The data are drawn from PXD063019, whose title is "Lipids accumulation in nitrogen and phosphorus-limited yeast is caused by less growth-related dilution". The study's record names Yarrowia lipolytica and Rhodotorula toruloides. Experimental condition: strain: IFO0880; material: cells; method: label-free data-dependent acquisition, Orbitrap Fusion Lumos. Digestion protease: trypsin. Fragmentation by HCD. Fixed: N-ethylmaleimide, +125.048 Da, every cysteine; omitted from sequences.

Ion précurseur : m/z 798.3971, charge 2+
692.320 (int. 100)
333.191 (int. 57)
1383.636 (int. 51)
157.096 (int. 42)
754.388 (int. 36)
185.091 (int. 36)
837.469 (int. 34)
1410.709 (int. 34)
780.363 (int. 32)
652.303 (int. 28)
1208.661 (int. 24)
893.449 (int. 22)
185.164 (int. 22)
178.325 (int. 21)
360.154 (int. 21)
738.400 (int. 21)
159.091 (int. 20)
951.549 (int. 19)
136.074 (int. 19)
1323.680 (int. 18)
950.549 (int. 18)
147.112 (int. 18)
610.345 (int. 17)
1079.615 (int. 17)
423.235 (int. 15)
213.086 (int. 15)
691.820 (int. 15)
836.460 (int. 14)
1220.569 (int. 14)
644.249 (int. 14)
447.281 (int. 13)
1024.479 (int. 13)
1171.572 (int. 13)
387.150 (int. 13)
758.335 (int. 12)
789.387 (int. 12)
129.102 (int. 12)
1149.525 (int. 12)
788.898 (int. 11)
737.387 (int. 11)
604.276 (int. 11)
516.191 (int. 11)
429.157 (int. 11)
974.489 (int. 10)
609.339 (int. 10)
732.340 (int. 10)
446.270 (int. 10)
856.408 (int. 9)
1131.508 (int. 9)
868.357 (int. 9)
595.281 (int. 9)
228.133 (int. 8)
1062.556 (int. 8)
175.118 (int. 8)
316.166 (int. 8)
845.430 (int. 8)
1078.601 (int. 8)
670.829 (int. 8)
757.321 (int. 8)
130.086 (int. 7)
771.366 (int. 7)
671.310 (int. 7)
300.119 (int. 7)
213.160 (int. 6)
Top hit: VIPDFMLQGGDFTR, 99%
Modified residues: none; Monoisotopic mass: 1594.7814 Da; Mass error: -1.1 ppm; Explained intensity: 33%; Bonds covered: 9 of 13; Measured neutral mass: 1594.780 Da; Order not fixed by the main ion series: V1-I2, P3-D4, G10-D11, F12-T13
Peak labels:
175.118  y1
423.235  y3
595.281  y5
652.303  y6
780.363  y7
893.449  y8
1024.479  y9
1171.572  y10
1383.636  y12
692.320  y12^2+
213.160  b2
185.164  a2
789.387  parent-H2O^2+
360.154  internal PDF
604.276  internal PDFML
732.340  internal PDFMLQ